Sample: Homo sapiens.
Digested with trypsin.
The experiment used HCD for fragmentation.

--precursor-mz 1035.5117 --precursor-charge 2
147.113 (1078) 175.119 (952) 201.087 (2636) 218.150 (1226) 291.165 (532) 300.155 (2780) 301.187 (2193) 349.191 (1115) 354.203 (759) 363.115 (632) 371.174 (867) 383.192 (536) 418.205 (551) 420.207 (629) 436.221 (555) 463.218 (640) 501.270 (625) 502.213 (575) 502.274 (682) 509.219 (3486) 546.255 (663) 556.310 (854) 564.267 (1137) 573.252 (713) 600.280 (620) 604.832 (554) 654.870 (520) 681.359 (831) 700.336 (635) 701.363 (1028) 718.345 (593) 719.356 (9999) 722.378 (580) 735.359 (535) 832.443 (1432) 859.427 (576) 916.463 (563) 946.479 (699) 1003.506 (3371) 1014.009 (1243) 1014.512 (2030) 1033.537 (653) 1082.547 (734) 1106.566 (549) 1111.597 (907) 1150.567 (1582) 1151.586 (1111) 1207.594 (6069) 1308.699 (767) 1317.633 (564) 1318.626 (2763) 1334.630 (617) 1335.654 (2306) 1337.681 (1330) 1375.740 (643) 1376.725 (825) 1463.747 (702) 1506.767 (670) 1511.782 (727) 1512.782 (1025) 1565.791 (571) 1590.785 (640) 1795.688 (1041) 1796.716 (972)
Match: AEVYTK[Carbamyl]QGFGNLPIC[Carbamidomethyl]MAK
Estimated probability: 0.99
Calculated mass: 2069.0074 Da
Intensity explained: 61%
Bond coverage: 15 of 17
Protein: C-1-tetrahydrofolate synthase, cytoplasmic (MTHFD1, P11586)
Protein's organism: Homo sapiens
Peaks accounted for: 147.113: y1 | 201.087: b2 | 218.150: y2 | 300.155: b3 | 349.191: y3 | 363.115: internal C[Carbamidomethyl]MA | 371.174: internal PIC[Carbamidomethyl] | 436.221: internal YTK[Carbamyl] | 463.218: b4 | 502.213: internal PIC[Carbamidomethyl]M | 509.219: y4 | 546.255: b5-18 | 564.267: b5 | 573.252: internal PIC[Carbamidomethyl]MA | 718.345: b6-17 | 719.356: y6 | 832.443: y7 | 946.479: y8 | 1003.506: y9 | 1150.567: y10 | 1207.594: y11 | 1318.626: y12-17 | 1334.630: b12-17 | 1335.654: y12 | 1506.767: y13 | 1590.785: y14-17